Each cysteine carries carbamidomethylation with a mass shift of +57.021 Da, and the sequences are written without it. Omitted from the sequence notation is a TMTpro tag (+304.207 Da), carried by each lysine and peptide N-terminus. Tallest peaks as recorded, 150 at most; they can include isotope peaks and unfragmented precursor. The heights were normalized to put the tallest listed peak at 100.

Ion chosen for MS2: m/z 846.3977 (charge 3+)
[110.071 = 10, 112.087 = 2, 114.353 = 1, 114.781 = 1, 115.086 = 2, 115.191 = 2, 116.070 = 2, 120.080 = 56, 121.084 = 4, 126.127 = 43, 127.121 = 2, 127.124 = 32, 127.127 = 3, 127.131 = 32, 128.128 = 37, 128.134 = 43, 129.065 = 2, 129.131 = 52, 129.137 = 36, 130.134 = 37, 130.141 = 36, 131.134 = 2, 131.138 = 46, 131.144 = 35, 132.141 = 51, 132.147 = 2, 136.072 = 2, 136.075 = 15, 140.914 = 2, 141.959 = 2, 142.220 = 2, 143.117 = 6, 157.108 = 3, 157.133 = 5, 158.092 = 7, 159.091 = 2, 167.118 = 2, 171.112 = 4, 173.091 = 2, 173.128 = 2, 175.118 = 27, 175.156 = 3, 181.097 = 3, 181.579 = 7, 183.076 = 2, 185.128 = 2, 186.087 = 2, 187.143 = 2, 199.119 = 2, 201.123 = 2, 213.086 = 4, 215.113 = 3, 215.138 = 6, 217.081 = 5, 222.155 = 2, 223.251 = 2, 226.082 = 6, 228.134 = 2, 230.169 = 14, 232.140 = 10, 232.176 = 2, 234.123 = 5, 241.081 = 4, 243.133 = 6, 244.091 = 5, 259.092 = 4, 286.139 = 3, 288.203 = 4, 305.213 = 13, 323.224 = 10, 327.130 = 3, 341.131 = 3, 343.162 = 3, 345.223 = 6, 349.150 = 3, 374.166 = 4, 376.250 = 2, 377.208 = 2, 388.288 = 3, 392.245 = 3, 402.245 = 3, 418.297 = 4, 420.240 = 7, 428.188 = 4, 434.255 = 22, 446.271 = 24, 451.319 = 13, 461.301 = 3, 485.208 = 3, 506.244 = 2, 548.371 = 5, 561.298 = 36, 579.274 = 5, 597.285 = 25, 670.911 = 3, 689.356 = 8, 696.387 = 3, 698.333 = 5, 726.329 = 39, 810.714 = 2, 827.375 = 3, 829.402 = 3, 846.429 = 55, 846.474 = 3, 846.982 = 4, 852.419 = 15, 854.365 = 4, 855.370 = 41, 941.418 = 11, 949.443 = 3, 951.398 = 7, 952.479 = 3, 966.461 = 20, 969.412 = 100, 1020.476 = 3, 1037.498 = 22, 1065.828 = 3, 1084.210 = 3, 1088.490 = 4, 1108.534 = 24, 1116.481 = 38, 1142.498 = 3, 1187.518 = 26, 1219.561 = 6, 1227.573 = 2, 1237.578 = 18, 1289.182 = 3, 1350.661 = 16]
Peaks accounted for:
- y1+ +R, 175.118
- y2+ +G, 232.140
- y3+ +I, 345.223
- y4+ +T, 446.271
- y5+ +D, 561.298
- y6+ +Q, 689.356
- y7+ +Y, 852.419
- y8+ +N, 966.461
- y9+ +A, 1037.498
- y10+ +A, 1108.534
- y11+ +E, 1237.578
- y12+ +L, 1350.661
- b1+ +E, 434.255
- b2+ +M[Dioxidation], 597.285
- b3+ +E, 726.329
- b4+ +E, 855.370
- b5+ +N, 969.412
- b6+ +F, 1116.481
- b7+ +A, 1187.518
- y1-H2O+, 157.108
- y1-NH3+, 158.092
- y2-NH3+, 215.113
- y8-NH3+, 949.443
- y9-NH3+, 1020.476
- y11-H2O+, 1219.561
- b2-H2O+, 579.274
- b5-H2O+, 951.398
- a3+, 698.333
- a4+, 827.375
- a5+, 941.418
- a6+, 1088.490
- int. IG-CO, 143.117
- int. AL-CO, 157.133
- int. IG, 171.112
- int. AL, 185.128
- int. AN, 186.087
- int. TI-CO, 187.143
- int. TI, 215.138
- int. DT, 217.081
- int. EN-H2O, 226.082
- int. EE-H2O, 241.081
- int. LE, 243.133
- int. EN, 244.091
- int. EE, 259.092
- int. ANY, 349.150
- immonium R-NH3, 112.087
- immonium F, 120.080
- immonium Y, 136.075
- cleaved tag, 305.213
- tag reporter, 126.127
- tag reporter, 127.121
- tag reporter, 127.124
- tag reporter, 127.127
- tag reporter, 127.131
- tag reporter, 128.128
- tag reporter, 128.134
- tag reporter, 129.131
- tag reporter, 129.137
- tag reporter, 130.134
- tag reporter, 130.141
- tag reporter, 131.134
- tag reporter, 131.138
- tag reporter, 131.144
- tag reporter, 132.141
- tag reporter, 132.147
- immonium F isotope, 121.084
Possible peptides:
1. EM[Dioxidation]EENFALEAANYQDTIGR [fairly confident, 90%]
PTMs: dioxidation on M2; Calculated mass: 2536.1712 Da; Explained intensity: 82%; Bonds covered: 18 of 18; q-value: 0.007; Protein: Vimentin (Vim, P20152); Protein positions: 346-364

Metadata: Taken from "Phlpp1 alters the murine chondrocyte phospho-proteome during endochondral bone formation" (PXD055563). Sample origin: Mus musculus. Conditions of this sample: material: chondrocytes; extract: total protein (unenriched); fraction: 10. enzyme=trypsin. Instrument for these spectra: Orbitrap Fusion Lumos.